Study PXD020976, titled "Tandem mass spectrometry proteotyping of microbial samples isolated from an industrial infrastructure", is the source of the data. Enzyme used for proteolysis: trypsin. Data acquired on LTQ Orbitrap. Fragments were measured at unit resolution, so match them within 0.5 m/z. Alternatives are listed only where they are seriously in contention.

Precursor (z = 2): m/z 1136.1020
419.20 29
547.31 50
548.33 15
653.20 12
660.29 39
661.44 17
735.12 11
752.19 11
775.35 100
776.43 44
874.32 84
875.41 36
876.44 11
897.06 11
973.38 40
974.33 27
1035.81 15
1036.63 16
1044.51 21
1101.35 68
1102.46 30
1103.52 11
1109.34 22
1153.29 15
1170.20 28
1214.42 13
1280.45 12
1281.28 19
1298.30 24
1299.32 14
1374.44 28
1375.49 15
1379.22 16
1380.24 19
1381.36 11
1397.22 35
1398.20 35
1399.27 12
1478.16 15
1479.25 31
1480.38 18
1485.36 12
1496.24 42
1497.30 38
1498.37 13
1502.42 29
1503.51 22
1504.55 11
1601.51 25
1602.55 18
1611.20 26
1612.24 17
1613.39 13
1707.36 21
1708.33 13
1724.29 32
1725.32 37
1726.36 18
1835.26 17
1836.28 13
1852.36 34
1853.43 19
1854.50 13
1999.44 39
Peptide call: SIANGNIVQC(+57.02)IGAVVDIQFPR
Probability: 99%
Also possible: none close
PTMs: carbamidomethylation on C10; Formula: C99H163N29O30S; Monoisotopic mass: 2270.1841 Da; Precursor error: +2.3 ppm; Explained intensity: 55%; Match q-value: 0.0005; From protein: ATP synthase subunit beta (atpD, A0AAW4QE12); Location: 2-22; Observed mass: 2270.189 Da; Residues whose order the peaks leave open: S1-I2, A3-I7, F19-R21
Assignments:
y3 +FPR: 419.20
y4 +Q: 547.31
y5 +I: 660.29
y6 +D: 775.35
y7 +V: 874.32
y8 +V: 973.38
y9 +A: 1044.51
y10 +G: 1101.35
y11 +I: 1214.42
y12 +C(+57.02): 1374.44
y13 +Q: 1502.42
y14 +V: 1601.51
y19²⁺: 1035.81
b11: 1170.20
b13 +GA: 1298.30
b7-NH3: 653.20
b8-NH3: 752.19
b11-NH3: 1153.29
b13-H2O: 1280.45
y4 13C: 548.33
y5 13C: 661.44
y6 13C: 776.43
y7 13C: 875.41
y8 13C: 974.33
y10 13C: 1102.46
b13 13C: 1299.32
y12 13C: 1375.49
y13 13C: 1503.51
y14 13C: 1602.55